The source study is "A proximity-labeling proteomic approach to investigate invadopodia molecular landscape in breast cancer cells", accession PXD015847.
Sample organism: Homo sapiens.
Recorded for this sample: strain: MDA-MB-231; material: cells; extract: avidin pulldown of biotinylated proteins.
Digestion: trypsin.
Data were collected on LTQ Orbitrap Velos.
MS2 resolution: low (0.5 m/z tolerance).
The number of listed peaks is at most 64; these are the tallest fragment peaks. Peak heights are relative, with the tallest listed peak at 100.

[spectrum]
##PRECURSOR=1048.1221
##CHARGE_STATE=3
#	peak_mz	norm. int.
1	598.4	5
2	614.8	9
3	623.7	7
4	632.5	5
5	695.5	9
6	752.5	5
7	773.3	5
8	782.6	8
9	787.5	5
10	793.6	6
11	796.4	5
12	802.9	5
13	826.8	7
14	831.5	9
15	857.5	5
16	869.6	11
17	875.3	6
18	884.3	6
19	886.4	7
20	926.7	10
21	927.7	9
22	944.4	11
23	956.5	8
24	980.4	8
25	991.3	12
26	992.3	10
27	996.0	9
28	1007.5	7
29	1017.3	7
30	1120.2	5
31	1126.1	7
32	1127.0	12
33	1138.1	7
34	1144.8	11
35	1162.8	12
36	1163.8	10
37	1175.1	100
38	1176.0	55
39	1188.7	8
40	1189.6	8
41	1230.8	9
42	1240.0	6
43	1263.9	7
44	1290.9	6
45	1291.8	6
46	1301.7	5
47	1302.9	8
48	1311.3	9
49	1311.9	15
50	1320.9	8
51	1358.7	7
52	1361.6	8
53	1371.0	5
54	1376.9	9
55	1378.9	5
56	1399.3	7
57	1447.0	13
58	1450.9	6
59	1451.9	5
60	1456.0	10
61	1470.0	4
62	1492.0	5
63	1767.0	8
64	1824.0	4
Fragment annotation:
- b12++, 632.5
- y7, 695.5
- y8, 782.6
- b15-H2O++, 787.5
- b8-H2O, 857.5
- y9, 869.6
- y17++, 884.3
- y19++, 991.3
- b11-H2O, 1144.8
- b11, 1162.8
- b11 13C, 1163.8
- b12, 1263.9
- y13, 1290.9
- y13 13C, 1291.8
- b25-H2O++, 1302.9
- b25++, 1311.9
- b13, 1376.9
- y14, 1450.9
- y14 13C, 1451.9
- y17, 1767.0
Interpretation: (cam)-NHSSASFSSSITINTTC(cam)C(cam)SSSSSSSSSLSK
Probability: 0.20
Competing matches: NH(cam)SSASFSSSITINTTC(cam)C(cam)SSSSSSSSSLSK - 0.15
The peaks do not settle the modification site.
Observed mass: 3141.344 Da